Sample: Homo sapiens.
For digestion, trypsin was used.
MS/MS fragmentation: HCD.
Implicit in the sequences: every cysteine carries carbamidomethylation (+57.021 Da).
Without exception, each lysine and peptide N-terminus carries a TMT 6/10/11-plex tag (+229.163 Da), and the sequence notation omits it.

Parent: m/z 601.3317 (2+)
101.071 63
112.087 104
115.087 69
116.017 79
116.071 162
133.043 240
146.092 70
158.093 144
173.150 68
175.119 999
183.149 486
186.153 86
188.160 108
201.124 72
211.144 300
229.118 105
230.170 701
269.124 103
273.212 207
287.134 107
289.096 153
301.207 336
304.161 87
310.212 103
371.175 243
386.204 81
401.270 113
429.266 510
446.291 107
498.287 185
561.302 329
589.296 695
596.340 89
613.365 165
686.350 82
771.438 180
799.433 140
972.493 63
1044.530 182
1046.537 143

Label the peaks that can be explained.
* 101.071 = immonium Q
* 112.087 = immonium R-17
* 133.043 = immonium C(cam)
* 158.093 = y1-17
* 175.119 = y1
* 183.149 = internal PI-28
* 201.124 = internal VE-28
* 211.144 = internal PI
* 229.118 = internal VE
* 230.170 = cleaved tag
* 273.212 = a1
* 287.134 = y2-17
* 289.096 = internal QC
* 301.207 = b1
* 304.161 = y2
* 310.212 = internal PIV
* 371.175 = internal CPI
* 386.204 = y3-17
* 401.270 = a2
* 429.266 = b2
* 561.302 = a3
* 589.296 = b3
* 596.340 = y5-17
* 613.365 = y5
* 686.350 = b4
* 771.438 = a5
* 799.433 = b5

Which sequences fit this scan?
#1 AQCPIVER (confidence 0.99)

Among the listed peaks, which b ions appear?
b1, b2, b3, b4 and b5.

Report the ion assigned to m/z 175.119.
mz=175.119; ion=y1; description=the last residue (R), charge 1+

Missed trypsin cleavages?
Missed sites: 0.

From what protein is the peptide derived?
Small ribosomal subunit protein uS7 (RPS5, P46782), residues 64 to 71.